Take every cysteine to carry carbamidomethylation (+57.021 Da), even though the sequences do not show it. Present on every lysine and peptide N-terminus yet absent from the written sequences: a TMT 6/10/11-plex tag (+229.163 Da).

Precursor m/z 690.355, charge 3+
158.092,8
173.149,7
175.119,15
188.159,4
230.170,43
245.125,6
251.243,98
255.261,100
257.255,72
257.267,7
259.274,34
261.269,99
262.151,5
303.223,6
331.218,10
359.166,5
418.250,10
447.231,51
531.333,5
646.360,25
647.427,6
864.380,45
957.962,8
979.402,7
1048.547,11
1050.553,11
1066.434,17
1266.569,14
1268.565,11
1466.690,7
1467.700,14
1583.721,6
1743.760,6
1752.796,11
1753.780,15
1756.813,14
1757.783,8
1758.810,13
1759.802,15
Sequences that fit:
1. TSIDKSDTSNDANSR	0.99
Mods: only the fixed ones | Formula: C77[13C]8H143N23[15N]2O34 | Explained intensity: 30% | Protein match: Dynein intermediate chain 1, axonemal (MGAL_10B006669, A0A8B6GJK9) | Residues: 568-582 | Observed mass: 2068.043 Da
Peak identities: 158.092 (y1-NH3) | 175.119 (y1) | 230.170 (cleaved tag) | 245.125 (y2-NH3) | 262.151 (y2) | 303.223 (a1) | 331.218 (b1) | 359.166 (y3-NH3) | 418.250 (b2) | 447.231 (y4) | 531.333 (b3) | 646.360 (b4) | 864.380 (y8) | 979.402 (y9) | 1066.434 (y10)

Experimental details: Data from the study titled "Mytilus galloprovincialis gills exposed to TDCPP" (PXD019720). Taxonomy: Mytilus galloprovincialis. The sample: run type: fraction series; material: gills; mixed conditions: control, solvent control (acetone) and TDCPP 10 µg/L at 7 and 28 days; extract: high pH reversed-phase peptide fraction; fraction: fraction 3. Protein digestion was performed with trypsin. The instrument was LTQ Orbitrap Elite.